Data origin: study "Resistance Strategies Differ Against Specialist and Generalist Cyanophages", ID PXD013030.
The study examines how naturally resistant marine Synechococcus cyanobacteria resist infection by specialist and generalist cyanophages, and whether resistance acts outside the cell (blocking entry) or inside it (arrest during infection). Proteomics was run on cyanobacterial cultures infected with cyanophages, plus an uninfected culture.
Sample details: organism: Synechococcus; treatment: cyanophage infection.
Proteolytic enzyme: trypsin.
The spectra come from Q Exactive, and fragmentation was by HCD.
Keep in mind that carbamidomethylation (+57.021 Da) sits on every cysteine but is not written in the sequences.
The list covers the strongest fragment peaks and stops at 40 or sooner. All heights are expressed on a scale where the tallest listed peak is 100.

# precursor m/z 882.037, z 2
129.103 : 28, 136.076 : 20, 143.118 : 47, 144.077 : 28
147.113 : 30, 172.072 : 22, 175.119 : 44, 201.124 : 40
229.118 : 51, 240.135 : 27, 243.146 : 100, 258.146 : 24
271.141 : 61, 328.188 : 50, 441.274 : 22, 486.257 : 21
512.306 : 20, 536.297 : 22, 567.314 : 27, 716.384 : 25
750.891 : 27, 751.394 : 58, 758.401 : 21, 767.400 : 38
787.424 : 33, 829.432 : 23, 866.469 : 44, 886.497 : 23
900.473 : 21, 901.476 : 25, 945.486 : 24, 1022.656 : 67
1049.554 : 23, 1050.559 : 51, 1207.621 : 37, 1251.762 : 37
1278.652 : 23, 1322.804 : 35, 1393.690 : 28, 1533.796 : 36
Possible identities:
- EVVLATQPLRPLWIK, 90%
Theoretical neutral mass: 1762.0505 Da; Intensity explained: 27%; Cleavages seen: 6 of 14; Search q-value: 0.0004; Neutral mass: 1762.059 Da; Order not shown by the fragments: E1-V2, T6-Q7, P8-I14
Fragment ions: y1-H2O = 129.103 | y1 = 147.113 | a2 = 201.124 | b2 = 229.118 | b3 = 328.188 | b4 = 441.274 | b5 = 512.306 | y8 = 1022.656 | y10 = 1251.762 | y11 = 1322.804